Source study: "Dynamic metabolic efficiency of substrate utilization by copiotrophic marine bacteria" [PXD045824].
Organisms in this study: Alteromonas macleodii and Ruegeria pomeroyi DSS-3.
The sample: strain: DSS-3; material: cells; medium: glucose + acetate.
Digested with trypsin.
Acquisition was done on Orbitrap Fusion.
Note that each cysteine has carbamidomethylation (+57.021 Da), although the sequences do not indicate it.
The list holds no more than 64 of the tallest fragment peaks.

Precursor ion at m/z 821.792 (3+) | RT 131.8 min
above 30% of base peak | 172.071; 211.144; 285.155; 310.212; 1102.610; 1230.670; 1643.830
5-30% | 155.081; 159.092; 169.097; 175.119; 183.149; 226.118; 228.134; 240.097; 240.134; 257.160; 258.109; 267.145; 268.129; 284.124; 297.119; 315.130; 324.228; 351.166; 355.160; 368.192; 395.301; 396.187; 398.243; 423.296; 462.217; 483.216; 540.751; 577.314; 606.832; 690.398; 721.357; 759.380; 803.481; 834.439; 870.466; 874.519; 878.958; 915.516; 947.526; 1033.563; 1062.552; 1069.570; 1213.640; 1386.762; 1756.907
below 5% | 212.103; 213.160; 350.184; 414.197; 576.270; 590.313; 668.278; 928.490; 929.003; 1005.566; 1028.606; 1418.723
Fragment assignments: 462.22 y4, 590.31 y5 +K, 721.36 y6 +M, 834.44 y7 +L, 947.53 y8 +I, 1062.55 y9 +D, 1418.72 y12 +EQV, 1643.83 y14 +PQ, 1756.91 y15 +L, 878.96 y15(2+), 928.49 y16(2+) +V, 1033.56 y18(2+) +PI, 172.07 b2 +NG, 285.16 b3 +I, 398.24 b4 +L, 267.15 b3-18, 268.13 b3-17, 1028.61 b10-17, 257.16 a3, 310.21 internal PIV, 324.23 internal ILP, 355.16 internal PQE, 423.30 internal LPIV, 483.22 internal PQEQ
Best hit: NGILPIVLPQEQVDILMKDAEK (moderate, 65%); or NGILPIVLPQEQVDLLMKDAEK (very low, 35%)
Observed mass: 2462.354 Da
Probable co-eluting peptide: EQGVQPMALLSLMAR (2+, m/z 822.43): 175.12 y1, 258.11 b2, 315.13 b3, 414.20 b4, 577.31 y5, 690.40 y6, 803.48 y7, 874.52 y8, 1102.61 y10, 1230.67 y11, 1386.76 y13